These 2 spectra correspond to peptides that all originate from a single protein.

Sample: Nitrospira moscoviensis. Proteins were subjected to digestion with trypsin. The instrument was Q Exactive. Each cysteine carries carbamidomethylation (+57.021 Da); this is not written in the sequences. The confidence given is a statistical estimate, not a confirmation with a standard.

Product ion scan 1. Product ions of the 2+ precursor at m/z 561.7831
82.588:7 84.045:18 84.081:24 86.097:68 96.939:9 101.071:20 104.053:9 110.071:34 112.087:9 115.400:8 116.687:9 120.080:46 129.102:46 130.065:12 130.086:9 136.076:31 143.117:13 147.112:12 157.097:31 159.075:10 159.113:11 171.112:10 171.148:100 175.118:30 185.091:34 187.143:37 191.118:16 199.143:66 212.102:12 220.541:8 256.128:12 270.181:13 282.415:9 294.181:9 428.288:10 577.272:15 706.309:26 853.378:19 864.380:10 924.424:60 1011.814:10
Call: VVAFEEAMAR
Assignment confidence: confident, 99%
Assigned peaks: 84.05 is immonium E-H2O, 104.05 is immonium M, 112.09 is immonium R-NH3, 120.08 is immonium F, 143.12 is VA-CO internal, 171.11 is VA internal, 171.15 is a(2), 175.12 is y(1), 199.14 is b(2), 270.18 is b(3), 577.27 is y(5), 706.31 is y(6), 853.38 is y(7), 924.42 is y(8)

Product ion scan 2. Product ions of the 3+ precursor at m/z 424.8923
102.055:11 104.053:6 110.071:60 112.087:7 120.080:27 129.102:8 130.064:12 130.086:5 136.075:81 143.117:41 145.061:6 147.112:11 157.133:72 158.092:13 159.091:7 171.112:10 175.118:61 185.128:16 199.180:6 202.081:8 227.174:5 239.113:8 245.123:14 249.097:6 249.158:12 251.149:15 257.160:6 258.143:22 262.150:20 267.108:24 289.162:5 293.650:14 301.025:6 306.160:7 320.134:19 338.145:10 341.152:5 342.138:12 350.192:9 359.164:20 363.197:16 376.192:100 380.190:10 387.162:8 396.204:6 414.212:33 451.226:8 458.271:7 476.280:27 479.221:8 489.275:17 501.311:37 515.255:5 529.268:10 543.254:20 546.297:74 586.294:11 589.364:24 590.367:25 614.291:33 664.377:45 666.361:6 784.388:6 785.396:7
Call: YLHEAIGINSR
Assignment confidence: confident, 99%
Assigned peaks: 102.06 is immonium E, 110.07 is immonium H, 112.09 is immonium R-NH3, 136.08 is immonium Y, 143.12 is IG-CO internal, 157.13 is AI-CO internal, 158.09 is y(1)-NH3, 171.11 is IG internal, 175.12 is y(1), 185.13 is AI internal, 202.08 is NS internal, 239.11 is HE-CO internal, 245.12 is y(2)-NH3, 249.10 is HE-H2O internal, 249.16 is a(2), 251.15 is LH internal, 262.15 is y(2), 267.11 is HE internal, 320.13 is HEA-H2O internal, 338.15 is HEA internal, 359.16 is y(3)-NH3, 376.19 is y(3), 380.19 is LHE internal, 396.20 is b(3)-H2O, 414.21 is b(3), 451.23 is LHEA internal, 489.28 is y(4), 529.27 is y(5)-NH3, 543.25 is b(4), 546.30 is y(5), 586.29 is a(5), 614.29 is b(5), 784.39 is b(7)
Probably mixed in: SGLLLTSR [z=2] - 145.06 is b(2), 258.14 is b(3), 363.20 is y(3), 476.28 is y(4), 589.36 is y(5)

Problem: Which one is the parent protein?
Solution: Pleiotropic regulatory protein (degT, A0A0K2GGR5).

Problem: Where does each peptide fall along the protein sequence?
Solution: VVAFEEAMAR (38-47), YLHEAIGINSR (220-230).

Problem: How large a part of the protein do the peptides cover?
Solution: The covered part amounts to 21 of 372 residues (6%).